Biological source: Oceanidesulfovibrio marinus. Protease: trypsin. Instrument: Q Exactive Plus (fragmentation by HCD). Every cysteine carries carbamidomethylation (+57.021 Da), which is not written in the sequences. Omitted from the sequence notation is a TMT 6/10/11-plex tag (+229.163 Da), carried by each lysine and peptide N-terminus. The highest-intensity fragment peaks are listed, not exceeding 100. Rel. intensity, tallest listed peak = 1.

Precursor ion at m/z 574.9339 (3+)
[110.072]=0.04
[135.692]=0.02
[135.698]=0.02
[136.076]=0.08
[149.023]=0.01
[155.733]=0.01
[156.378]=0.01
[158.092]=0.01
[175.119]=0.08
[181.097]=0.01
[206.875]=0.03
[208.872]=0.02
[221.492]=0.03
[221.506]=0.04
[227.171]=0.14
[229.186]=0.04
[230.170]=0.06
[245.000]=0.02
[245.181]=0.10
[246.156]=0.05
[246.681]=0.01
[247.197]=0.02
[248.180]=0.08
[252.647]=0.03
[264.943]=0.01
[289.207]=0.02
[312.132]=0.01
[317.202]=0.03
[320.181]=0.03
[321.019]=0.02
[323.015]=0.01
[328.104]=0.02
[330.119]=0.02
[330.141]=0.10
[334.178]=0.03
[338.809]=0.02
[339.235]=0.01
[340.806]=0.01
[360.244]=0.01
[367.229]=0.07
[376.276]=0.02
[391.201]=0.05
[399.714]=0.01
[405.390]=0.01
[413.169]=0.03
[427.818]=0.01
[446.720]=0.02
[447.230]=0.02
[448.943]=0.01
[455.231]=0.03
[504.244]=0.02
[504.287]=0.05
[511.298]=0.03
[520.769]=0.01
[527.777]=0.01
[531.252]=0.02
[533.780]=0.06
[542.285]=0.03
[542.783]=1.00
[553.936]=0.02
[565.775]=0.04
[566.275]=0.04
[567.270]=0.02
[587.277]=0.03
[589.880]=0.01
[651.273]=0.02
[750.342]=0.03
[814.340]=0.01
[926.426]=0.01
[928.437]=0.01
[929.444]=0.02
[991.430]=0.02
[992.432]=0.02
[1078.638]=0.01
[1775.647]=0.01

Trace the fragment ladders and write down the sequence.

Precursor at m/z 574.9339 and 3+, hence neutral mass 1721.780 Da.

Series: y; read from: C-terminus; start: water plus a proton (19.018):
y1 175.119: +156.101 = R
y2 246.156: +71.037 = A
y4 504.244: +258.088 = possibly E + E
y5 651.273: +147.029 = M(+15.99)
y6 814.340: +163.067 = Y
The whole peptide (MH+) lies 908.45 above the last y ion, matching an open gap

The b ions, taken from the N-terminus, build up from a proton (1.007):
b1 367.229: +366.222 = H with the terminal +229.16
b2 504.287: +137.058 = H

The complement of y 814.340 lies 405.17 from b 504.287: an open gap

These steps get as far as HH[gap 405.17]YM[Oxidation][gap 258.088]AR, leaving the gaps open.

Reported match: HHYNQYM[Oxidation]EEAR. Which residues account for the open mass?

405.17 = YNQ (calculated 405.165)
258.088 = EE (calculated 258.085)
Its calculated mass is 1721.778 Da, and the precursor gives 1721.780.

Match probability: 99%
Annotation: 175.12 y1, 246.16 y2, 504.24 y4, 651.27 y5, 814.34 y6, 367.23 b1, 504.29 b2, 252.65 b2²⁺, 334.18 b3²⁺, 391.20 b4²⁺, 455.23 b5²⁺, 158.09 y1-NH3, 587.28 y5-CH4SO, 750.34 y6-CH4SO, 446.72 b5-NH3²⁺, 339.24 a1, 110.07 immonium H, 136.08 immonium Y, 230.17 whole tag